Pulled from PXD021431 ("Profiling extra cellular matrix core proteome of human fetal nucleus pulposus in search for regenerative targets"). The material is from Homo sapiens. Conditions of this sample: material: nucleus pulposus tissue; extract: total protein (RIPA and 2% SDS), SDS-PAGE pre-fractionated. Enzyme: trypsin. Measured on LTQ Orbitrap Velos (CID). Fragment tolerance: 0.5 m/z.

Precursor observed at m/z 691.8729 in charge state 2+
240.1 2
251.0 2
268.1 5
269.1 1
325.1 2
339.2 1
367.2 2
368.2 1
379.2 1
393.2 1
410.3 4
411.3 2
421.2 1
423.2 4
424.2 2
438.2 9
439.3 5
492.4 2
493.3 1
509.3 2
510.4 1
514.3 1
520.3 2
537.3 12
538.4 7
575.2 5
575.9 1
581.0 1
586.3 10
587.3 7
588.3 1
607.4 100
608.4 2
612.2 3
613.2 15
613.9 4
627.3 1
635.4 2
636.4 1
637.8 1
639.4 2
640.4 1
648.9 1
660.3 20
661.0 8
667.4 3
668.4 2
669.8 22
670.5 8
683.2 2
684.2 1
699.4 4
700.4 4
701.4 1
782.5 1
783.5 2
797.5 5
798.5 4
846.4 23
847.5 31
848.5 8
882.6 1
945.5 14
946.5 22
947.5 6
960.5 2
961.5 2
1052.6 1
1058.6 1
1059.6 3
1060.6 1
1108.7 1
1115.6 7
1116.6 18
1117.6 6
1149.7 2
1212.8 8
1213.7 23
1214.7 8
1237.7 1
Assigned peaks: 846.4 [y6] | 945.5 [y7] | 537.3 [b5] | 586.3 [y4] | 438.2 [b4] | 1115.6 [y9] | 268.1 [b2] | 797.5 [b7] | 699.4 [y5] | 423.2 [y3] | 410.3 [a4] | 667.4 [b6-NH3] | 509.3 [a5] | 424.2 [y3 M+1]
Sequences that fit: {"(+57.02)-LPGLVFLYM(+15.99)EK": "likely"}
Precursor neutral mass: 1381.731 Da